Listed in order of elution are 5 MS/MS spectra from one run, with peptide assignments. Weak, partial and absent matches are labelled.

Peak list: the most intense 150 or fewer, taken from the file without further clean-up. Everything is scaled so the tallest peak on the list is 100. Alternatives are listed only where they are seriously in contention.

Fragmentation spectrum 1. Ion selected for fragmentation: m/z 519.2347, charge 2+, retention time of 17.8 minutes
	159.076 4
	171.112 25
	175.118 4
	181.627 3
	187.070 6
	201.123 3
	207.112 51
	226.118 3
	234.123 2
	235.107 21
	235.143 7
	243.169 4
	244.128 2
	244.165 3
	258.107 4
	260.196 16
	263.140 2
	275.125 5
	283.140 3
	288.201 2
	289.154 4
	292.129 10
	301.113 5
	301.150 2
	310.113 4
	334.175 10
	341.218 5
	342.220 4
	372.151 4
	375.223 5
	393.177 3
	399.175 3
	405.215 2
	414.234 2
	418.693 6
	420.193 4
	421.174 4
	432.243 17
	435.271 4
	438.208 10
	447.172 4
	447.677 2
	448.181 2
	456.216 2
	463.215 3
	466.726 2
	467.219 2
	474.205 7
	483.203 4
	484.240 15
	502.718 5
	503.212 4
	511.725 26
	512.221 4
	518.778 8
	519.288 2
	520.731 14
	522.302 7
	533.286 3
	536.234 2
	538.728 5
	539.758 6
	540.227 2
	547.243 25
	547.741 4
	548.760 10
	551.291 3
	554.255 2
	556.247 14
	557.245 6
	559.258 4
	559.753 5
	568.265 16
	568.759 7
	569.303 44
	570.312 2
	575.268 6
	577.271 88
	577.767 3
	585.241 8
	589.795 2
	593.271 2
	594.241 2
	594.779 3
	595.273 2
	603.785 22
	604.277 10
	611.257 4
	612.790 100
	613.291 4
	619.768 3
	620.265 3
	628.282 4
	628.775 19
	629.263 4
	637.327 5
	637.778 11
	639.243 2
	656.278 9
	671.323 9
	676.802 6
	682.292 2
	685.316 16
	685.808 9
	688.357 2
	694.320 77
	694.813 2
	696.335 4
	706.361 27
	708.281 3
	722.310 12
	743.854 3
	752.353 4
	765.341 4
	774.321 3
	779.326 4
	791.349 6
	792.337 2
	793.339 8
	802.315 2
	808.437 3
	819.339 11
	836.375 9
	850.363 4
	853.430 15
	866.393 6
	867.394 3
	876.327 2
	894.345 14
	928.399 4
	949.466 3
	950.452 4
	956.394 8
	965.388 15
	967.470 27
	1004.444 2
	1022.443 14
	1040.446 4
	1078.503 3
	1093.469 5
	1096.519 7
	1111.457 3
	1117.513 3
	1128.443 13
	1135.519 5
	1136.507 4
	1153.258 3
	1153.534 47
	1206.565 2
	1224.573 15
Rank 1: GNNDDSFIR, probability 0.85
Modified residues: none
Molecular formula: C42H64N14O17
Monoisotopic mass: 1036.4574 Da
Bond coverage: 7 of 8
Source protein: UBX domain-containing protein 3 (UBX3, Q12229)
Protein's organism: Saccharomyces cerevisiae
Annotation: 522.30 y4, 866.39 y7, 637.33 y5, 752.35 y6, 175.12 y1, 435.27 y3, 867.39 y7 isotope, 288.20 y2

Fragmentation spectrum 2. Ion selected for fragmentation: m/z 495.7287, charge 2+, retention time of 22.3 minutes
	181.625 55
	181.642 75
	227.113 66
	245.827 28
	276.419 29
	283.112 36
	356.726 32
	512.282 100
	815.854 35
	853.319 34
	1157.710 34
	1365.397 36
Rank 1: EGYESVVHA, probability 0.70
Annotation: 512.28 y5, 227.11 y2

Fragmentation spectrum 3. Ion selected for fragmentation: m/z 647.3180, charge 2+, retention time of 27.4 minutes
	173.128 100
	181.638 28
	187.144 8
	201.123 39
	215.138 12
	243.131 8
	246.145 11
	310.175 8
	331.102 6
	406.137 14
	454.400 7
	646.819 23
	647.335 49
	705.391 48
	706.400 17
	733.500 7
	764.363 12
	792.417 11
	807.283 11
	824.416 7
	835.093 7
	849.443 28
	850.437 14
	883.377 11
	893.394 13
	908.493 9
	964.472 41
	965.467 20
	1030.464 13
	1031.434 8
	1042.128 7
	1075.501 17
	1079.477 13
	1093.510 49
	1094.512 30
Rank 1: SLEDGSPNALYK, probability 0.99
Modified residues: none
Molecular formula: C56H88N14O21
Monoisotopic mass: 1292.6248 Da
Bond coverage: 6 of 11
Source protein: Intermembrane lipid transfer protein VPS13 (VPS13, Q07878)
Protein's organism: Saccharomyces cerevisiae
Annotation: 173.13 a2, 1093.51 y10, 705.39 y6, 964.47 y9, 201.12 b2, 1094.51 y10 isotope, 849.44 y8, 965.47 y9 isotope, 706.40 y6 isotope, 1075.50 y10-H2O, 215.14 int LE-CO, 792.42 y7, 310.18 y2, 243.13 int LE

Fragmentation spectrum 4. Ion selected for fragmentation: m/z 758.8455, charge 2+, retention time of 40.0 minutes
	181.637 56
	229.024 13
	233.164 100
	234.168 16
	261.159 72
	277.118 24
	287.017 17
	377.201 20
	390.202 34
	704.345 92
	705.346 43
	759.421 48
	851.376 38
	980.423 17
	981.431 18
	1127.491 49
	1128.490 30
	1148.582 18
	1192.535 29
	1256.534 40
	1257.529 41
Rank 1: LFEFEM[+15.9949]PTETEK, probability 0.99
Modified residues: oxidation on M6
Molecular formula: C68H101N13O24S
Monoisotopic mass: 1515.6803 Da
Bond coverage: 6 of 11
Source protein: Probable circularly permuted 1,3-beta-glucanase YJL171C (TOH1, P46992)
Protein's organism: Saccharomyces cerevisiae
Annotation: 233.16 a2, 704.35 y6, 261.16 b2, 1127.49 y9, 705.35 y6 isotope, 1257.53 y10 isotope, 1256.53 y10, 851.38 y7, 390.20 b3, 1128.49 y9 isotope, 1192.54 y10-CH4SO, 277.12 int FE, 377.20 y3, 981.43 y8 isotope, 980.42 y8, 234.17 a2 isotope

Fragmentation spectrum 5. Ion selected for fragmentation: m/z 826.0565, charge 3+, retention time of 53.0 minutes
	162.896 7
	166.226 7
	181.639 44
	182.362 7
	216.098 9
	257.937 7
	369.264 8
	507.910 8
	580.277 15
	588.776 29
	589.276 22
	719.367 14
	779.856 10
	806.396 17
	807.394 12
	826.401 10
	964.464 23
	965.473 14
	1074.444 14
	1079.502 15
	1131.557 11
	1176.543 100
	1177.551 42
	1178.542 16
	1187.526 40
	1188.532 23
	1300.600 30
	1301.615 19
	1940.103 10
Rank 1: SQASSAEHEFLIPDSASWQMVR, probability 0.90
Modified residues: none
Molecular formula: C107H162N30O36S
Monoisotopic mass: 2475.1489 Da
Bond coverage: 8 of 21
Source protein: Putative Xaa-Pro aminopeptidase FRA1 (FRA1, Q07825)
Protein's organism: Saccharomyces cerevisiae
Annotation: 1176.54 y10, 1177.55 y10 isotope, 1187.53 b11, 1300.60 b12, 588.78 y10++, 964.46 y8, 1188.53 b11 isotope, 589.28 y10++ isotope, 806.40 y6, 1079.50 y9, 719.37 y5, 1074.44 b10, 965.47 y8 isotope, 807.39 y6 isotope, 216.10 b2

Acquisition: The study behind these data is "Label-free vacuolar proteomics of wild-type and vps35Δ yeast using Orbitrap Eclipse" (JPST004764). Species: Saccharomyces cerevisiae. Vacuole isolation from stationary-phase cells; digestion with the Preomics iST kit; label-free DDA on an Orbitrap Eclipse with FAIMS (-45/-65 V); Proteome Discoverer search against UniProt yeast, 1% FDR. Proteins were subjected to digestion with trypsin. Instrument = Orbitrap Eclipse; fragmentation = HCD.